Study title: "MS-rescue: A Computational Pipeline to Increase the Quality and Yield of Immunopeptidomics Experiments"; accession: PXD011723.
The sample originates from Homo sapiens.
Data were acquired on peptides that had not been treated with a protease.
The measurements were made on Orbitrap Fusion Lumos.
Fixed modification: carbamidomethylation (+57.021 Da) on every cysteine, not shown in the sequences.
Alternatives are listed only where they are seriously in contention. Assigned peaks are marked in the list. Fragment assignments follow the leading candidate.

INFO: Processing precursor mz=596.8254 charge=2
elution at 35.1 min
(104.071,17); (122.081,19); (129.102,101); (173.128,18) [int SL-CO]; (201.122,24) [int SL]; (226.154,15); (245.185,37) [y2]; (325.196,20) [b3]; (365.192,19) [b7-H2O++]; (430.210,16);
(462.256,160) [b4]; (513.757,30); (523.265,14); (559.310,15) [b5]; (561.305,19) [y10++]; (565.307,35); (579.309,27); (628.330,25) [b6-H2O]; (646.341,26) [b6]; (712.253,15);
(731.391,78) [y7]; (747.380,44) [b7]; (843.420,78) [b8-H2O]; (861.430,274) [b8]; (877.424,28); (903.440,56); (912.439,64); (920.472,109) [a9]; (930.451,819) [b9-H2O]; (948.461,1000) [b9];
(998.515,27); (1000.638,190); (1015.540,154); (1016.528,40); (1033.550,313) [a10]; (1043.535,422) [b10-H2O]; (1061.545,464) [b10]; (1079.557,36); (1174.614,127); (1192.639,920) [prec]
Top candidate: APRHPSTNSLL
Est. probability: 0.99
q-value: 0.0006; Source protein: NADH dehydrogenase [ubiquinone] 1 alpha subcomplex assembly factor 4 (NDUFAF4, Q9P032); Residues: 30-40; Residues whose order the peaks leave open: P2-R3